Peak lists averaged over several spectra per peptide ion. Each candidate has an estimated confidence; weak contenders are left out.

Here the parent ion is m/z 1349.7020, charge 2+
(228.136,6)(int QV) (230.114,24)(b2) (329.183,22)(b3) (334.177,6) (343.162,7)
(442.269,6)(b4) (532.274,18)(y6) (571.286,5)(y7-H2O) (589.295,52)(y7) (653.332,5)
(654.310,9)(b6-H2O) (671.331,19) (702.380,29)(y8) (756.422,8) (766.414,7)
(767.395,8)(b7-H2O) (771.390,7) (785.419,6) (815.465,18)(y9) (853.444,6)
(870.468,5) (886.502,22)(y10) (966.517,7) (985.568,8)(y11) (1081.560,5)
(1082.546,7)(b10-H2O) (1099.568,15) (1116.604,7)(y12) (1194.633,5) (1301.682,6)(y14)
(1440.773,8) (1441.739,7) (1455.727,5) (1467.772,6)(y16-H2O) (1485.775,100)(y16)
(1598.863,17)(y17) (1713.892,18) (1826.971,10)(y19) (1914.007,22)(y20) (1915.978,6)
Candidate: TQVLN[Deamidated]DISLDIPSGQMVALLGPSGSGK - almost certain
Molecular formula: C116H196N30O41S | Calculated monoisotopic mass: 2697.3895 Da | Matched intensity: 72% | Source protein: Sulfate/thiosulfate import ATP-binding protein CysA (cysA, P16676) | Location: 15-41 | Stretches of unproven order: T1-Q2, N5-I7, L9-D10, P12-S13, G14-Q15, P22-K27

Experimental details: This sample is of Escherichia coli origin. Method used for fragmentation: HCD.